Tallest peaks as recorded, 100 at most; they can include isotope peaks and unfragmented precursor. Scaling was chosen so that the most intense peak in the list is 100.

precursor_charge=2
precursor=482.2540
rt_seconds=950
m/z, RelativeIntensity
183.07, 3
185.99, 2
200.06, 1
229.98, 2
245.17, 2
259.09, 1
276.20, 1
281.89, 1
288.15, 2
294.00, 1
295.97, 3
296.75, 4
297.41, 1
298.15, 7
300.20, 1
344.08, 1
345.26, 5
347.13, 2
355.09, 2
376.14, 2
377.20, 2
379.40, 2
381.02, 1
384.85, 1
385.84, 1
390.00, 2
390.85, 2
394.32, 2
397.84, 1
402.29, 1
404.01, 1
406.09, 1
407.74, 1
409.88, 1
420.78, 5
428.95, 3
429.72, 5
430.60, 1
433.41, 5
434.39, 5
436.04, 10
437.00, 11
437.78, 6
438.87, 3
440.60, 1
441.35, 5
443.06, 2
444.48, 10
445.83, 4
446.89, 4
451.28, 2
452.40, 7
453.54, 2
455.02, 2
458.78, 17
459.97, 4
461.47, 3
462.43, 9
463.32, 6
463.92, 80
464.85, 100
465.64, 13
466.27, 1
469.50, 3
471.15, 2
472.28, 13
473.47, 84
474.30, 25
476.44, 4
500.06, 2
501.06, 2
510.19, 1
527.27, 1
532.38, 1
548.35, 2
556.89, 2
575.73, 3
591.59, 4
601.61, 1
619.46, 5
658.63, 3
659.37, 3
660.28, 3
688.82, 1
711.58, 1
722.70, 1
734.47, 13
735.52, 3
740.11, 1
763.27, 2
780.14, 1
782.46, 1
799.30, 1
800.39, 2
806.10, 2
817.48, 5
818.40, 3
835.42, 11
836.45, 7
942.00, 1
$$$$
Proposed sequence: KTDEITEK
Certainty: 0.98
Explained intensity: 24%
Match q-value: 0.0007
Neutral mass: 962.493 Da
Identified fragments: precursor-H2O++ = 473.47; y6 = 734.47; y4-H2O = 472.28; y7 = 835.42; y7 iso1 = 836.45; y5 = 619.46; b3 = 345.26; y6 iso1 = 735.52; b7-NH3 = 800.39

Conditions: The sample under study is from Eubacterium limosum. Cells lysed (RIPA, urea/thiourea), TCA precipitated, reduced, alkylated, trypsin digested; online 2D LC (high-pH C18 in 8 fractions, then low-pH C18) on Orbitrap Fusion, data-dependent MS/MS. The sample: strain: ATCC 8486; genome: CP019962.1; material: cells; treatment: gamma-butyrobetaine as growth substrate; dose: 50 mM; medium: defined anaerobic low salt medium. Cleavage enzyme: trypsin. The mass spectrometer was Orbitrap Fusion. Fragment tolerance: 0.5 m/z.